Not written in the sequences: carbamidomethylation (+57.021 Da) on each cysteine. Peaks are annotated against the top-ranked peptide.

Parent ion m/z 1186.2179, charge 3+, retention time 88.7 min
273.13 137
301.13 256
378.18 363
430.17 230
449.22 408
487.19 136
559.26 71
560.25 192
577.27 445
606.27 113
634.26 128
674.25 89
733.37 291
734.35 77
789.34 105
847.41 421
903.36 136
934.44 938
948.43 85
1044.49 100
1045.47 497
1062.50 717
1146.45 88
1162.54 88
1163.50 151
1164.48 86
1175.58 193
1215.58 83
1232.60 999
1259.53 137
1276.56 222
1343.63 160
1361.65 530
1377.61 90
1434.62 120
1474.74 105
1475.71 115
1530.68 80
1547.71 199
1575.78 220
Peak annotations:
  378.18 y3 +CAK
  449.22 y4 +A
  577.27 y5 +Q
  733.37 y7 +GV
  847.41 y8 +N
  934.44 y9 +S
  1062.50 y10 +Q
  1175.58 y11 +I
  1232.60 y12 +G
  1361.65 y13 +E
  1474.74 y14 +I
  1575.78 y15 +T
  301.13 b2 +NW
  430.17 b3 +E
  487.19 b4 +G
  634.26 b5 +F
  903.36 b8 +GPD
  1276.56 b11 +PYL
  1377.61 b12 +T
  1434.62 b13 +G
  1547.71 b14 +I
  560.25 y5-NH3
  1044.49 y10-H2O
  1045.47 y10-NH3
  1215.58 y12-NH3
  1343.63 y13-H2O
  674.25 b6-NH3
  1146.45 b10-NH3
  1259.53 b11-NH3
  1530.68 b14-NH3
  273.13 a2
  606.27 a5
Sequences that fit:
* NWEGFGPDPYLTGIAM[Oxidation]SETIEGIQSNGVQACAK - secure, 99%
Calculated mass: 3555.6286 Da | Mass error: +0.9 ppm | Intensity explained: 92% | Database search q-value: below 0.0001 | Order not shown by the fragments: N1-W2, G6-D8, P9-L11, A15-E18, G27-V28, C31-K33

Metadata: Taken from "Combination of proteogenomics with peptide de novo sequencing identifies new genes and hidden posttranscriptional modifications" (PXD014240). The sample is from Sordaria macrospora. Proteolysis: trypsin.